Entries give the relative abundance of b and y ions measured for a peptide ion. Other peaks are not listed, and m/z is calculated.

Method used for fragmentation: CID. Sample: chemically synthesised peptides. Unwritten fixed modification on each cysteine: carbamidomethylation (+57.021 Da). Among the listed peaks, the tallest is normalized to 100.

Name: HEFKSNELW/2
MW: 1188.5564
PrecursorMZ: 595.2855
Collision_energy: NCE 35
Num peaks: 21
205.097 8 y1
267.109 25 b2
271.640 1 b4(2+)
315.156 1 b5(2+)
318.181 10 y2
372.177 5 b6(2+)
414.177 11 b3
436.698 7 b7(2+)
447.224 1 y3
493.241 100 b8(2+)
526.756 1 y8(2+)
542.272 10 b4
561.267 1 y4
629.304 2 b5
648.299 1 y5
743.347 5 b6
776.394 8 y6
872.390 14 b7
923.462 43 y7
985.474 19 b8
1052.505 22 y8

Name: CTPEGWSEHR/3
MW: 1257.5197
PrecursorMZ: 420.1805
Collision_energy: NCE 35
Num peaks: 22
156.593 1 y2(2+)
175.119 3 y1
221.114 1 y3(2+)
262.086 10 b2
264.630 3 y4(2+)
312.178 3 y2
357.670 3 y5(2+)
359.138 2 b3
386.180 6 y6(2+)
441.220 3 y3
450.702 2 y7(2+)
488.181 2 b4
499.228 100 y8(2+)
528.253 6 y4
542.711 1 b9(2+)
545.202 5 b5
549.752 4 y9(2+)
714.332 1 y5
731.282 1 b6
771.353 2 y6
900.396 1 y7
947.356 1 b8

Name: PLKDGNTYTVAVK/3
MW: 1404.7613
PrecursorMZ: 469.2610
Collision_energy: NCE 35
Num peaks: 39
147.113 7 y1
159.113 1 y3(2+)
170.123 1 b3(2+)
208.647 1 y4(2+)
211.144 9 b2
227.637 1 b4(2+)
246.181 6 y2
256.147 1 b5(2+)
259.171 2 y5(2+)
313.169 4 b6(2+)
317.218 11 y3
339.239 4 b3
340.703 11 y6(2+)
363.693 6 b7(2+)
391.226 7 y7(2+)
416.287 23 y4
445.224 12 b8(2+)
448.248 6 y8(2+)
454.266 7 b4
495.748 2 b9(2+)
511.287 3 b5
517.334 100 y5
534.272 3 y10(2+)
545.282 4 b10(2+)
580.801 8 b11(2+)
598.320 32 y11(2+)
625.330 14 b6
630.335 6 b12(2+)
654.862 34 y12(2+)
680.398 41 y6
726.378 9 b7
781.445 9 y7
889.441 2 b8
895.488 1 y8
952.510 1 y9
990.489 1 b9
1067.537 3 y10
1089.557 1 b10
1160.595 1 b11

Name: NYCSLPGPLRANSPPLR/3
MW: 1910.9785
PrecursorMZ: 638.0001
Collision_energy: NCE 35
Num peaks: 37
241.658 1 y4(2+)
278.114 7 b2
285.174 1 y5(2+)
288.203 1 y2
342.195 1 y6(2+)
385.256 1 y3
438.144 10 b3
455.764 3 y8(2+)
482.309 7 y4
512.307 3 y9(2+)
525.176 6 b4
560.833 2 y10(2+)
569.341 3 y5
579.790 3 b10(2+)
589.344 8 y11(2+)
615.308 3 b11(2+)
637.870 1 y12(2+)
638.260 1 b5
672.330 1 b12(2+)
683.383 3 y6
694.412 15 y13(2+)
715.846 1 b13(2+)
735.313 1 b6
737.928 44 y14(2+)
754.421 8 y7
764.372 1 b14(2+)
792.334 1 b7
817.943 100 y15(2+)
889.387 1 b8
899.475 1 y16(2+)
910.522 1 y8
1002.471 1 b9
1023.606 1 y9
1120.659 1 y10
1177.680 1 y11
1229.609 1 b11
1430.685 1 b13

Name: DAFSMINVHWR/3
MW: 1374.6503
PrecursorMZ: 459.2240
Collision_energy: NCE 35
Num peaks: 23
175.119 1 y1
187.071 8 b2
249.632 1 y3(2+)
299.166 1 y4(2+)
334.140 6 b3
356.188 1 y5(2+)
361.198 1 y2
412.730 9 y6(2+)
421.172 3 b4
478.250 9 y7(2+)
498.257 1 y3
521.766 33 y8(2+)
552.212 1 b5
595.300 100 y9(2+)
597.326 1 y4
601.277 1 b10(2+)
630.819 1 y10(2+)
665.296 1 b6
711.369 1 y5
779.339 1 b7
878.408 1 b8
955.493 1 y7
1015.467 1 b9

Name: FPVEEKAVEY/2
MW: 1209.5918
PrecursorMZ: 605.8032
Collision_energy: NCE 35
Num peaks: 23
182.081 20 y1
245.128 18 b2
305.166 1 y5(2+)
311.124 20 y2
344.197 14 b3
401.211 1 b7(2+)
410.192 6 y3
434.208 2 y7(2+)
450.745 4 b8(2+)
473.239 15 b4
481.229 3 y4
483.743 11 y8(2+)
515.266 56 b9(2+)
532.269 100 y9(2+)
609.324 1 y5
730.377 16 b6
738.367 28 y6
801.414 10 b7
867.409 48 y7
900.483 75 b8
966.478 50 y8
1029.525 41 b9
1063.531 7 y9

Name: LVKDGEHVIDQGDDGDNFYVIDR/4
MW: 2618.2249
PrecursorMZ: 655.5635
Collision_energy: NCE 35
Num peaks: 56
202.119 1 y3(2+)
213.160 2 b2
251.653 4 y4(2+)
260.473 1 b7(3+)
290.146 8 y2
331.191 1 b9(3+)
333.184 15 y5(2+)
341.255 2 b3
369.533 2 b10(3+)
390.206 4 b7(2+)
403.230 74 y3
406.719 5 y6(2+)
412.219 1 b11(3+)
439.740 9 b8(2+)
456.282 2 b4
463.740 5 y7(2+)
469.569 2 b13(3+)
496.282 9 b9(2+)
502.298 89 y4
507.911 6 b14(3+)
513.303 2 b5
521.254 4 y8(2+)
549.764 5 y9(2+)
553.796 7 b10(2+)
565.260 7 b16(3+)
603.275 30 b17(3+)
607.278 3 y10(2+)
617.825 4 b11(2+)
646.336 32 b12(2+)
659.969 1 y17(3+)
665.362 100 y5
702.984 5 y18(3+)
703.849 11 b13(2+)
760.333 1 y20(3+)
761.363 8 b14(2+)
777.369 12 b21(3+)
779.405 6 b7
789.873 9 b15(2+)
803.031 2 y21(3+)
812.430 13 y6
815.712 7 b22(3+)
847.387 23 b16(2+)
878.473 2 b8
904.408 82 b17(2+)
926.473 4 y7
977.943 93 b18(2+)
989.451 1 y17(2+)
991.557 1 b9
1041.500 1 y8
1098.521 1 y9
1106.584 1 b10
1109.008 8 b20(2+)
1139.996 1 y20(2+)
1165.550 1 b21(2+)
1213.548 1 y10
1234.643 1 b11

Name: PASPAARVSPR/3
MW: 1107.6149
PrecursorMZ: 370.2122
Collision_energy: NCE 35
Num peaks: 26
136.589 1 y2(2+)
169.097 16 b2
175.119 1 y1
180.106 1 y3(2+)
256.129 6 b3
272.172 1 y2
326.182 1 b7(2+)
343.209 1 y6(2+)
353.182 1 b4
359.204 3 y3
375.716 1 b8(2+)
378.727 4 y7(2+)
419.233 1 b9(2+)
424.219 1 b5
427.254 26 y8(2+)
458.272 1 y4
470.770 94 y9(2+)
495.256 1 b6
506.288 100 y10(2+)
614.373 1 y5
651.357 1 b7
685.410 1 y6
750.426 1 b8
756.448 1 y7
837.458 1 b9
853.500 1 y8

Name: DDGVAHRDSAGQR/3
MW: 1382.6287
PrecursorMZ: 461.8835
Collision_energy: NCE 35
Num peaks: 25
175.119 2 y1
216.122 1 y4(2+)
231.061 5 b2
288.083 14 b3
303.178 1 y2
317.151 1 y6(2+)
360.199 5 y3
376.178 2 b7(2+)
387.151 6 b4
395.202 9 y7(2+)
431.236 6 y4
433.691 7 b8(2+)
463.731 1 y8(2+)
477.207 3 b9(2+)
499.250 100 y9(2+)
512.726 2 b10(2+)
518.268 8 y5
541.237 3 b11(2+)
548.784 8 y10(2+)
577.295 48 y11(2+)
595.247 3 b6
633.295 3 y6
751.348 1 b7
789.396 1 y7
953.407 1 b9

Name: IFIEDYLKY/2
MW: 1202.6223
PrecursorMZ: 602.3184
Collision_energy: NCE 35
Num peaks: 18
182.081 12 y1
261.160 40 b2
310.176 21 y2
374.244 8 b3
423.260 4 y3
472.242 7 y7(2+)
503.286 7 b4
511.781 13 b8(2+)
545.776 3 y8(2+)
586.324 8 y4
618.313 7 b5
701.350 13 y5
781.377 14 b6
830.393 35 y6
894.461 57 b7
943.477 100 y7
1022.556 48 b8
1090.546 9 y8

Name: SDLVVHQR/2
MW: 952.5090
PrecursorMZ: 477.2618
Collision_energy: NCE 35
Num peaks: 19
175.119 8 y1
203.066 4 b2
270.156 8 y4(2+)
303.178 26 y2
316.150 45 b3
319.690 12 y5(2+)
326.177 1 b6(2+)
376.232 65 y6(2+)
390.206 1 b7(2+)
415.219 30 b4
433.746 8 y7(2+)
440.236 64 y3
514.287 9 b5
539.305 100 y4
638.373 39 y5
651.346 19 b6
751.457 8 y6
779.405 9 b7
866.484 1 y7

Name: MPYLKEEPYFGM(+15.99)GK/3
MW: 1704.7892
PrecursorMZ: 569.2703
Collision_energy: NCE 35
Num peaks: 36
204.134 1 y2
229.101 1 b2
278.133 2 y5(2+)
317.175 1 b5(2+)
351.170 1 y3
359.665 1 y6(2+)
381.696 1 b6(2+)
392.164 3 b3
408.191 15 y4
408.191 15 y7(2+)
446.218 4 b7(2+)
472.713 1 y8(2+)
494.744 3 b8(2+)
505.248 2 b4
537.234 1 y9(2+)
555.260 12 y5
576.276 1 b9(2+)
601.282 3 y10(2+)
633.343 1 b5
649.810 4 b10(2+)
657.824 6 y11(2+)
678.321 1 b11(2+)
718.323 3 y6
739.355 33 y12(2+)
751.838 1 b12(2+)
762.385 1 b6
780.349 1 b13(2+)
787.882 100 y13(2+)
815.376 7 y7
891.428 6 b7
944.418 1 y8
988.481 1 b8
1073.461 1 y9
1151.544 1 b9
1201.556 1 y10
1314.640 1 y11

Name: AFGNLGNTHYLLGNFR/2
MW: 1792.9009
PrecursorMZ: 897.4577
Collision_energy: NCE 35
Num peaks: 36
322.187 5 y2
390.177 3 b4
436.230 5 y3
493.252 66 y4
503.261 9 b5
510.275 1 y8(2+)
538.251 1 b10(2+)
560.283 1 b6
606.336 58 y5
617.820 2 y10(2+)
646.331 14 y11(2+)
651.336 1 b12(2+)
674.326 3 b7
679.846 1 b13(2+)
702.873 26 y12(2+)
719.420 61 y6
759.894 15 y13(2+)
775.373 4 b8
788.405 57 y14(2+)
810.402 2 b15(2+)
861.939 12 y15(2+)
882.483 69 y7
912.432 22 b9
1019.542 64 y8
1075.496 41 b10
1120.590 50 y9
1188.580 43 b11
1234.633 29 y10
1291.654 100 y11
1301.664 65 b12
1358.685 5 b13
1404.738 11 y12
1472.728 8 b14
1518.781 2 y13
1575.803 4 y14
1619.797 10 b15

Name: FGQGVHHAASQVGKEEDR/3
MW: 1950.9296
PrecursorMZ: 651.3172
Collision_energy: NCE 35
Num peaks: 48
205.097 2 b2
210.098 1 y3(2+)
290.146 25 y2
333.156 6 b3
338.667 6 y5(2+)
367.177 10 y6(2+)
382.185 2 b7(2+)
390.177 5 b4
416.712 11 y7(2+)
417.704 4 b8(2+)
419.188 9 y3
453.222 10 b9(2+)
480.741 4 y8(2+)
489.246 9 b5
496.738 10 b10(2+)
524.257 10 y9(2+)
548.231 25 y4
559.775 12 y10(2+)
560.768 44 b11(2+)
595.294 33 y11(2+)
610.302 20 b12(2+)
626.305 19 b6
638.813 6 b13(2+)
663.823 39 y12(2+)
676.326 11 y5
702.860 10 b14(2+)
732.353 94 y13(2+)
733.348 100 y6
763.363 8 b7
767.381 6 b15(2+)
781.887 14 y14(2+)
810.398 87 y15(2+)
831.903 27 b16(2+)
832.416 56 y7
834.401 12 b8
874.427 6 y16(2+)
889.416 56 b17(2+)
902.938 12 y17(2+)
905.438 12 b9
960.474 5 y8
992.470 4 b10
1047.506 6 y9
1118.544 6 y10
1120.528 5 b11
1189.581 7 y11
1219.597 6 b12
1276.618 2 b13
1326.640 1 y12